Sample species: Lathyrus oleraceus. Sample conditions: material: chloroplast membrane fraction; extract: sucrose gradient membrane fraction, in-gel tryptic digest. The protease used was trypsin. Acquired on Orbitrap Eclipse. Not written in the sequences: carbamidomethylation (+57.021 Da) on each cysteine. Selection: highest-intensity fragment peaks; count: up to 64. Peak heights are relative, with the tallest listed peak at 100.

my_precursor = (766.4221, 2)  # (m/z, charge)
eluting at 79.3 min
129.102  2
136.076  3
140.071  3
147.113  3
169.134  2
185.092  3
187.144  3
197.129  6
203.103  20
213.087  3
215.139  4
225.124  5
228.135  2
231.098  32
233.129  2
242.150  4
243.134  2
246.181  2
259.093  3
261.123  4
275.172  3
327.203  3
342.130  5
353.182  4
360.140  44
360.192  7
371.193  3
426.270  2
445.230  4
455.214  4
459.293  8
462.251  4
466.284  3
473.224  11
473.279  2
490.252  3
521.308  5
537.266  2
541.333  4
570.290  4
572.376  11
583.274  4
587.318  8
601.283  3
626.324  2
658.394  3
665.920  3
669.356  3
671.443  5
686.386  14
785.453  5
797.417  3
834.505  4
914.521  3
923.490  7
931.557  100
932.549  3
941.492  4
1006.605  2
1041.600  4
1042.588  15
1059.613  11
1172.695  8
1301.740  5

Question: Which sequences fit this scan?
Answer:
  TEELQPYVLNVVK (confidence 0.99)

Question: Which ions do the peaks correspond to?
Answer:
  129.102 y1-H2O
  136.076 imm. Y
  147.113 y1
  203.103 a2
  213.087 b2-H2O
  215.139 int(EL-CO)
  225.124 int(EL-H2O)
  228.135 int(LN)
  231.098 b2
  233.129 int(PY-CO)
  242.150 int(LQ)
  243.134 int(EL)
  246.181 y2
  259.093 int(EE)
  261.123 int(PY)
  327.203 int(VLN)
  342.130 b3-H2O
  353.182 int(ELQ-H2O)
  360.140 b3
  360.192 int(PYV)
  371.193 int(ELQ)
  426.270 int(VLNV)
  445.230 a4
  455.214 b4-H2O
  459.293 y4
  466.284 y8^2
  473.224 b4
  473.279 int(PYVL)
  572.376 y5
  583.274 b5-H2O
  587.318 int(PYVLN)
  601.283 b5
  671.443 y6
  686.386 int(PYVLNV)
  834.505 y7
  931.557 y8
  1042.588 y9-NH3
  1059.613 y9
  1172.695 y10
  1301.740 y11

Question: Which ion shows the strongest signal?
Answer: It is y8 at m/z 931.557: the last 8 residues (PYVLNVVK), charge 1+.

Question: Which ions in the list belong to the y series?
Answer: y1, y2, y4, y5, y6, y7, y8, y9, y10 and y11.

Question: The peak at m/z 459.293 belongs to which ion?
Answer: You are looking at y4 at m/z 459.293, which corresponds to the last 4 residues (NVVK), charge 1+.